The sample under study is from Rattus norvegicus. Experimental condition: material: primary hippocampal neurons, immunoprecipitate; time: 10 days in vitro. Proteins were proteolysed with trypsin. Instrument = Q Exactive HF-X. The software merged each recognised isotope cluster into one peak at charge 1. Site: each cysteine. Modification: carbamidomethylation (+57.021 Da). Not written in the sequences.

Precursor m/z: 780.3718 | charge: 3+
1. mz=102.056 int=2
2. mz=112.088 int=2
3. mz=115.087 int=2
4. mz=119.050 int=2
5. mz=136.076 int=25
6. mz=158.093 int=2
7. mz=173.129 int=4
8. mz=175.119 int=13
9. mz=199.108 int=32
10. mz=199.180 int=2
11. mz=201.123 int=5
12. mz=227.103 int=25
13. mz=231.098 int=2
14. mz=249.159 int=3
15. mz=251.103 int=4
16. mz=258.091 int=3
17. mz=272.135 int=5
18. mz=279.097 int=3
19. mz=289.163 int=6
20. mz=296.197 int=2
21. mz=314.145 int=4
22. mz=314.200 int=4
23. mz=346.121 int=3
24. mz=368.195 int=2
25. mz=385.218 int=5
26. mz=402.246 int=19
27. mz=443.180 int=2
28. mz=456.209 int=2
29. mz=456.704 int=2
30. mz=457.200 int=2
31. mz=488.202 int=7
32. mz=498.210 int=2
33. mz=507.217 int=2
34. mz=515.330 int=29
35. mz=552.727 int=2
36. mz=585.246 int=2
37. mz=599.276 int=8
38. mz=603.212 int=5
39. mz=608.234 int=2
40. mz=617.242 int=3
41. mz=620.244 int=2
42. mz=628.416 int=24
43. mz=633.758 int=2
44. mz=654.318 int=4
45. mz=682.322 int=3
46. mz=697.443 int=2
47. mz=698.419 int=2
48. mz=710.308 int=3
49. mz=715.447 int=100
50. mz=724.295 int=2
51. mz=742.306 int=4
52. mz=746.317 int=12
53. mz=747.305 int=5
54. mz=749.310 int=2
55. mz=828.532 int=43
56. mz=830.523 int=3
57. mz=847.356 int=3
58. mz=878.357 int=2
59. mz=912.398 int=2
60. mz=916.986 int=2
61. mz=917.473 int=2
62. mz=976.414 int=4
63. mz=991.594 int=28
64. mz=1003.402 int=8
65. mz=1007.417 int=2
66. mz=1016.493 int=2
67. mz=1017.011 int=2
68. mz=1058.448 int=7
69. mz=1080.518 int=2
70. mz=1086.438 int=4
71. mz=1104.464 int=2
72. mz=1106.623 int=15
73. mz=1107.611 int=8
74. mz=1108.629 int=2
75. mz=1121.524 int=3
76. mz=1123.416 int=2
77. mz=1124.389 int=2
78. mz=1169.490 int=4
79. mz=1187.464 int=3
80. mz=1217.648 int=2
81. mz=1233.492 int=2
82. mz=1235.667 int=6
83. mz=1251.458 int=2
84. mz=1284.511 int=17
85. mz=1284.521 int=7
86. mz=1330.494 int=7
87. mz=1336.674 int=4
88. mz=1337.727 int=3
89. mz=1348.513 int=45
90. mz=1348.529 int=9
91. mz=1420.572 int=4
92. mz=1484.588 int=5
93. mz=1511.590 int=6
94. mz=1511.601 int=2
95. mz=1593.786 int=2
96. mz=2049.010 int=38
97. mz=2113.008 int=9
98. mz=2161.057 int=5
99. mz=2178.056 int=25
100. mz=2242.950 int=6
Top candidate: PESERM[+15.9949]PCTEDYLSLILNR
Match probability: 99%
Modified residues: oxidation on M6
Chemical formula: C98H159N27O35S2
Theoretical neutral mass: 2338.0933 Da
Explained intensity: 78%
Backbone bonds with an ion: 16 of 18
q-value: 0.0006
Measured neutral mass: 2338.094 Da
Order taken from the database: S3-E4, P7-C8
Peak annotations: 102.056 -> E immonium | 112.088 -> R-NH3 immonium | 136.076 -> Y immonium | 158.093 -> y1-NH3 | 173.129 -> LS-CO internal | 175.119 -> y1 | 199.108 -> a2 | 201.123 -> LS internal | 227.103 -> b2 | 231.098 -> TE internal | 251.103 -> DY-CO internal | 258.091 -> PC internal | 272.135 -> y2-NH3 | 279.097 -> DY internal | 289.163 -> y2 | 385.218 -> y3-NH3 | 402.246 -> y3 | 443.180 -> b4 | 515.330 -> y4 | 552.727 -> b9²⁺ | 599.276 -> b5 | 603.212 -> PCTED internal | 617.242 -> b10²⁺ | 628.416 -> y5 | 697.443 -> y6-H2O | 698.419 -> y6-NH3 | 715.447 -> y6 | 746.317 -> b6 | 828.532 -> y7 | 847.356 -> b14-H2O²⁺ | 991.594 -> y8 | 1003.402 -> b8 | 1086.438 -> b9-H2O | 1106.623 -> y9 | 1121.524 -> y18²⁺ | 1169.490 -> b10-CH4SO | 1217.648 -> y10-H2O | 1233.492 -> b10 | 1235.667 -> y10 | 1284.521 -> b11-CH4SO | 1330.494 -> b11-H2O | 1348.513 -> b11 | 1511.590 -> b12 | 1593.786 -> y13 | 2049.010 -> y17-CH4SO | 2113.008 -> y17 | 2178.056 -> y18-CH4SO